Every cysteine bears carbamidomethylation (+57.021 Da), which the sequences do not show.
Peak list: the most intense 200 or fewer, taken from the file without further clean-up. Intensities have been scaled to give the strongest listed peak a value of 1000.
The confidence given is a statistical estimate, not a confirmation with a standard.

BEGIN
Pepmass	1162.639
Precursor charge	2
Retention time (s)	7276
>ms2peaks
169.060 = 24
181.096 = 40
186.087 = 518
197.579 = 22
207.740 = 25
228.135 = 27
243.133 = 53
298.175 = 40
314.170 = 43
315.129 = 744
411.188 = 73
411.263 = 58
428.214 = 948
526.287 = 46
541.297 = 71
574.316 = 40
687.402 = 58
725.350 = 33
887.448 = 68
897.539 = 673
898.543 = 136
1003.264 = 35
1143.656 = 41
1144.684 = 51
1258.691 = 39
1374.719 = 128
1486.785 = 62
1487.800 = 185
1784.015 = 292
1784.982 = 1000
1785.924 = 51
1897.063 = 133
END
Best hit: NAEIIPTVIDDFVPILNLEAK (strong)
Modifications: none
Molecular formula: C107H174N24O33
Theoretical neutral mass: 2323.2675 Da
Backbone bonds with an ion: 8 of 20
From protein: Uncharacterized protein (SMACR_03187, A0A8S9A2G1)
Residues: 56-76
Observed mass: 2323.263 Da
Ion assignments: b(2)-NH3 = 169.060; b(2) = 186.087; internal-LN = 228.135; internal-EI = 243.133; internal-PTV = 298.175; internal-AEI = 314.170; b(3) = 315.129; b(4)-NH3 = 411.188; b(4) = 428.214; internal-PTVID = 526.287; b(5) = 541.297; y(5) = 574.316; y(6) = 687.402; y(8) = 897.539; y(8) isotope = 898.543; y(11) = 1258.691; y(17) = 1897.063

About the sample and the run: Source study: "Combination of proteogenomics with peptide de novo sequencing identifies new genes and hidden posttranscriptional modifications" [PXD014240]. The sample comes from Sordaria macrospora. Sample conditions: strain: R19027 (wild type); genotype: wild type; genome: PRJNA391581; material: mycelium; time: 7 days; medium: BMM liquid medium; method: trypsin digestion, pH 8. Enzyme used for proteolysis: trypsin.